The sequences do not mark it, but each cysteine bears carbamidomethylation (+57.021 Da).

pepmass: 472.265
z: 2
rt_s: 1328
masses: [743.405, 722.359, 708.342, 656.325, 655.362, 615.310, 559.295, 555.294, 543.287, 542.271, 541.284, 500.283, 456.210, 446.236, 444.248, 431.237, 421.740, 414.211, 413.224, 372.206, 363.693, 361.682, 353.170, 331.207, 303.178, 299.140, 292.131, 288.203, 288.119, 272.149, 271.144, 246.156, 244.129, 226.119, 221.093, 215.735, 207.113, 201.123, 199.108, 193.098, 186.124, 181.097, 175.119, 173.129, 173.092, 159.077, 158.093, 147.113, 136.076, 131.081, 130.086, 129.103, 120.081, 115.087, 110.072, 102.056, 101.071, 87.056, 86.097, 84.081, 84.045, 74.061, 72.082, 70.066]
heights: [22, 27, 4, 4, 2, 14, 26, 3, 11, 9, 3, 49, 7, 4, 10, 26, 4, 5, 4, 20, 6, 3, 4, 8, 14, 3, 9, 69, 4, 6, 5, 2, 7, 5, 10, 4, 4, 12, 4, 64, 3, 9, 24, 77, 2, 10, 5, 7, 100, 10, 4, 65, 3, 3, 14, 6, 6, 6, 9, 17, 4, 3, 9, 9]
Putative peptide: TVKDPDLR (high, 99%)
Modified residues: none
Molecular formula: C40H70N12O14
Explained intensity: 42%
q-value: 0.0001
Protein: Mg-protoporphyrin IX chelatase (chlI, D1J7A0)
Protein positions: 205-212
Observed mass: 942.515 Da
Order not shown by the fragments: P5-D6
Peak identities:
175.119,y1
288.203,y2
500.283,y4
615.310,y5
743.405,y6
372.206,y6 2+
421.740,y7 2+
201.123,b2
444.248,b4
656.325,b6
158.093,y1-NH3
363.693,y6-NH3 2+
413.224,y7-NH3 2+
74.061,a1
173.129,a2
456.210,internal KDPD
70.066,imm. P
72.082,imm. V
84.081,imm. K-NH3
86.097,imm. L/I
Further peaks fit a co-eluting peptide: GYYQQGAR, 2+, precursor 471.73. Ions: b2 221.093, y2 246.156, y3 303.178, y4 431.237, y5 559.295, y6 722.359

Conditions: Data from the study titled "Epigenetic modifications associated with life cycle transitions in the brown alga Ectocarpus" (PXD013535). Sample source (organism): Ectocarpus siliculosus. Peptides were produced with trypsin as the protease. The measurements used Q Exactive HF-X as the mass spectrometer and HCD for fragmentation.